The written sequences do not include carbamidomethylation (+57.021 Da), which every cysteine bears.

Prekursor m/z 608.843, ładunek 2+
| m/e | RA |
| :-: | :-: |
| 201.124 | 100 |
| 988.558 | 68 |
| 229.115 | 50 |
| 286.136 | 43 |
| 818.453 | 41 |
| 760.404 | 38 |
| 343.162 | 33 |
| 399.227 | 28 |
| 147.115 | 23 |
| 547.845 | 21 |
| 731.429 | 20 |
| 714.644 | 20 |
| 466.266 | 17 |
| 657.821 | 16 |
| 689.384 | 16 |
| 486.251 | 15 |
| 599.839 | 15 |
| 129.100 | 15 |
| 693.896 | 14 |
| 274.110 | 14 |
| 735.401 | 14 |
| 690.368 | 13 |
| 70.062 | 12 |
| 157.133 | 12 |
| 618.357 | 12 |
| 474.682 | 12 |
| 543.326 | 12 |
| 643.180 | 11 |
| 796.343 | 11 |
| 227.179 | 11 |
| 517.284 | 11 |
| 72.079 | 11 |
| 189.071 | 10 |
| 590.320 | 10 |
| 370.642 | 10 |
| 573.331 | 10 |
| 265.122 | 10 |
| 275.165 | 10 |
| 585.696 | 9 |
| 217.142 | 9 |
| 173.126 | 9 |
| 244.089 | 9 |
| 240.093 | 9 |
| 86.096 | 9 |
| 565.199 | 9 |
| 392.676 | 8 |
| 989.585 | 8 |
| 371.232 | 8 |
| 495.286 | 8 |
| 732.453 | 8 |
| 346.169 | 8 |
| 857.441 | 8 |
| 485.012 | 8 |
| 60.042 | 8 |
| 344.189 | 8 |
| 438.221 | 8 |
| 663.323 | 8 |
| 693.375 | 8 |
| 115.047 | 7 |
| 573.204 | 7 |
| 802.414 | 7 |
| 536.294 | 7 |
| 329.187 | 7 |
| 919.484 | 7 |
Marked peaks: 147.115 (y1), 275.165 (y2), 517.284 (y4), 731.429 (y6), 818.453 (y7), 466.266 (y8^2), 988.558 (y9), 229.115 (b2), 286.136 (b3), 399.227 (b4), 486.251 (b5), 129.100 (y1-H2O), 371.232 (y3-NH3), 201.124 (a2), 599.839 (precursor-H2O^2), 86.096 (L/I immonium)
Suggested sequence: DIGLSITELQK, likely

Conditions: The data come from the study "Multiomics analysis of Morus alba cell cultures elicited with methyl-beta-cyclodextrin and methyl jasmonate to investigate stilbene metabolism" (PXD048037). Sample species: Morus alba. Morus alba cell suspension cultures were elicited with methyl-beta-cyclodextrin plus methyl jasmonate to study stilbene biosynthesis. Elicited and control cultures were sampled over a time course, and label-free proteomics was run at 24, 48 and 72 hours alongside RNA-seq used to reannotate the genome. The sample: material: suspension culture cells; extract: total protein, phenol extraction, tryptic digest; time: 72 h. The protein sample was treated with trypsin for digestion. Spectra were recorded on 6550 iFunnel Q-TOF LC/MS using CID fragmentation.